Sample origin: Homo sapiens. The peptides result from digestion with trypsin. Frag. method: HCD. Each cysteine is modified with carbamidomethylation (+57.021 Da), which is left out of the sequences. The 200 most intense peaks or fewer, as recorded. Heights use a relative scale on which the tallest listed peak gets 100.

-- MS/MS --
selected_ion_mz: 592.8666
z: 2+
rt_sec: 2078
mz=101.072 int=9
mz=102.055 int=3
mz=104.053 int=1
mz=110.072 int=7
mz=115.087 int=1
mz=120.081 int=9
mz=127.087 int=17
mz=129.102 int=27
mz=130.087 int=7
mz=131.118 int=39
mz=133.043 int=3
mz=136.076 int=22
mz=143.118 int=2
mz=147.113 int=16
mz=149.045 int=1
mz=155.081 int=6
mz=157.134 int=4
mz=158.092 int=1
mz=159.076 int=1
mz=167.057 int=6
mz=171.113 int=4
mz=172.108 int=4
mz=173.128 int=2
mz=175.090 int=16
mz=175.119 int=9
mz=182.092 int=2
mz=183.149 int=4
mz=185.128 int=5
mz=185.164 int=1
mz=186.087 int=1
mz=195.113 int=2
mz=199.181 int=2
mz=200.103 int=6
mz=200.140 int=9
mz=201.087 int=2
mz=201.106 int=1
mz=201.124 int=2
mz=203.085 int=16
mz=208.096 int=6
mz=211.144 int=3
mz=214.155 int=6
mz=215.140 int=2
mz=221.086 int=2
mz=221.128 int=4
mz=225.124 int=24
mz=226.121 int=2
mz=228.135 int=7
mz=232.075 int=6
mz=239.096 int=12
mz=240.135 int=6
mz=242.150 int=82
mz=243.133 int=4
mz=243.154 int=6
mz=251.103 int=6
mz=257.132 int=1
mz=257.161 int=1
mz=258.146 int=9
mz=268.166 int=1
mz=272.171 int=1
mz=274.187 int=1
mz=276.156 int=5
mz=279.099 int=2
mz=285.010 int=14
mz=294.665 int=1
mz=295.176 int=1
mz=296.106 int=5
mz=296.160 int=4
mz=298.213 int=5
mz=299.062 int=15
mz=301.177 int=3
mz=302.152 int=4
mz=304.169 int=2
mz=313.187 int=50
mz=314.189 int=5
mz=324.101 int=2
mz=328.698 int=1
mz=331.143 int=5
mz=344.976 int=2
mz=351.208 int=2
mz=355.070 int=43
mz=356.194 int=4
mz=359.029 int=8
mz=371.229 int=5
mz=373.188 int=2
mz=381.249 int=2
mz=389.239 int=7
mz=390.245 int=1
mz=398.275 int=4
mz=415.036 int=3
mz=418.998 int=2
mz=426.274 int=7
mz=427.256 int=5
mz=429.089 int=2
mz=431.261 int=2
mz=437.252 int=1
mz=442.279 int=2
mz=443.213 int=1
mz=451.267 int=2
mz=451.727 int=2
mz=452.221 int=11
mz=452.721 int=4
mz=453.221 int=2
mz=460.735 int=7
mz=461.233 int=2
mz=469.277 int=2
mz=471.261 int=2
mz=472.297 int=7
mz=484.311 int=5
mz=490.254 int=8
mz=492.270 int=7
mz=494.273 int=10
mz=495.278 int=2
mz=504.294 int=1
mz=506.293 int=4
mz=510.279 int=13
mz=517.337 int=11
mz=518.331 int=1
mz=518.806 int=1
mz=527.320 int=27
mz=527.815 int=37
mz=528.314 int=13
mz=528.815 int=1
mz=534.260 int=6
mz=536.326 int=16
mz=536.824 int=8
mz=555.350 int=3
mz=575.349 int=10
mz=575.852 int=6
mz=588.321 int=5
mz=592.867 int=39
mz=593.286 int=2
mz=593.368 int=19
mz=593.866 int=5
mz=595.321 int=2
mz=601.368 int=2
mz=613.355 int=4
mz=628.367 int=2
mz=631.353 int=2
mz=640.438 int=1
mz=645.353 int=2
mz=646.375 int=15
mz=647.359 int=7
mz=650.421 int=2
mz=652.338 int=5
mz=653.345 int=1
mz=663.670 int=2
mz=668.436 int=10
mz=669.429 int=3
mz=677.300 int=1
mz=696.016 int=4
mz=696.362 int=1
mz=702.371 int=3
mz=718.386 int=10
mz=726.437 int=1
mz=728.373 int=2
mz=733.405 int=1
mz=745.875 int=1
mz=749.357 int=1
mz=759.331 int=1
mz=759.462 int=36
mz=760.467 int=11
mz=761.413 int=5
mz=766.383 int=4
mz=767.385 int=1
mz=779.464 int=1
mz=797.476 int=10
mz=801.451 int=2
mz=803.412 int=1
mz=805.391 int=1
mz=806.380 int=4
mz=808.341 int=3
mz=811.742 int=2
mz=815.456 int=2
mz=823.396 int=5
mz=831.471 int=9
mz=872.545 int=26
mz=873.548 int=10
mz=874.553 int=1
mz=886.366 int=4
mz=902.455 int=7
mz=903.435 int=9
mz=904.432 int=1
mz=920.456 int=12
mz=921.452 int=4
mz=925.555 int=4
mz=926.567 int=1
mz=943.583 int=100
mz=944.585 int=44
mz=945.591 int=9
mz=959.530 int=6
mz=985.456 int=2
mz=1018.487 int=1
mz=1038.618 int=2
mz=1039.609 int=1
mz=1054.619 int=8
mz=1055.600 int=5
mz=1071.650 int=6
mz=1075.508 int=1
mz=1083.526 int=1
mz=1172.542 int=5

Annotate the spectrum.
- 101.072: imm(Q)
- 102.055: imm(E)
- 129.102: y1-18
- 130.087: y1-17
- 147.113: y1
- 157.134: internal-AI-28
- 172.108: internal-QA-28
- 185.128: internal-AI
- 200.103: internal-QA
- 201.106: internal-QA iso1
- 214.155: a2
- 215.140: internal-LE-28
- 225.124: b2-17
- 242.150: b2
- 243.133: internal-LE
- 243.154: b2 iso1
- 258.146: y2-18
- 276.156: y2
- 295.176: b3-18
- 296.160: b3-17
- 298.213: internal-AIL
- 313.187: b3
- 314.189: b3 iso1
- 371.229: y3-18
- 389.239: y3
- 390.245: y3 iso1
- 398.275: a4
- 426.274: b4
- 427.256: internal-AILE
- 472.297: y8^2
- 484.311: internal-ILEK
- 517.337: y4
- 527.320: y9-18^2
- 527.815: y9-17^2
- 528.314: y9-17^2 iso1
- 528.815: y9-17^2 iso2
- 536.326: y9^2
- 536.824: y9^2 iso1
- 592.867: parent^2
- 593.368: parent^2 iso1
- 593.866: parent^2 iso2
- 628.367: y5-18
- 646.375: y5
- 759.462: y6
- 760.467: y6 iso1
- 779.464: b7-17
- 872.545: y7
- 873.548: y7 iso1
- 874.553: y7 iso2
- 943.583: y8
- 944.585: y8 iso1
- 945.591: y8 iso2
- 1038.618: b9
- 1054.619: y9-17
- 1071.650: y9

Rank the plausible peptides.
  IQAILEKLEK (99%)

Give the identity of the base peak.
The peak at m/z 943.583 is the ion y8, which here means the last 8 residues (AILEKLEK), charge 1+.

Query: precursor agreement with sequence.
+0.9 ppm, based on a calculated m/z of 592.8661.

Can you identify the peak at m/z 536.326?
m/z 536.326 corresponds to y9^2, i.e. the last 9 residues (QAILEKLEK), charge 2+.